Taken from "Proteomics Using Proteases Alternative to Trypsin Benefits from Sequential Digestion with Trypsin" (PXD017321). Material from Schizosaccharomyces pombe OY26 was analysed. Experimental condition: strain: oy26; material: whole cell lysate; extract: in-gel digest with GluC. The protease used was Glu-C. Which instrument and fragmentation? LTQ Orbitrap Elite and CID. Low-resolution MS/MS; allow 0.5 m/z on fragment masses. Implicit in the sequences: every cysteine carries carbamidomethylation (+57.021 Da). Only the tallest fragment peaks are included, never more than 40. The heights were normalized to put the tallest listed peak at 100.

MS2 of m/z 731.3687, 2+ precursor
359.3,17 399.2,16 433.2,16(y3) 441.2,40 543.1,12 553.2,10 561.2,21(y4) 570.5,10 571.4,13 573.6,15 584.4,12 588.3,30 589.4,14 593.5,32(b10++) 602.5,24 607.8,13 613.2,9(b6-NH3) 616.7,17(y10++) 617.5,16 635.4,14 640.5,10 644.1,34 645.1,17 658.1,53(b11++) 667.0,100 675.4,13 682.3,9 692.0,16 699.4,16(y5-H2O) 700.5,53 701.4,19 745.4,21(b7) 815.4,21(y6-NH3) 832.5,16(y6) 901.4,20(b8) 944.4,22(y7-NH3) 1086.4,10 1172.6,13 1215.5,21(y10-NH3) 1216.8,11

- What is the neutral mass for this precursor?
  Applying (m/z − 1.00728) × 2 yields 1460.723 Da.

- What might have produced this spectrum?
  #1 TKSAIEDRQREE [0.99]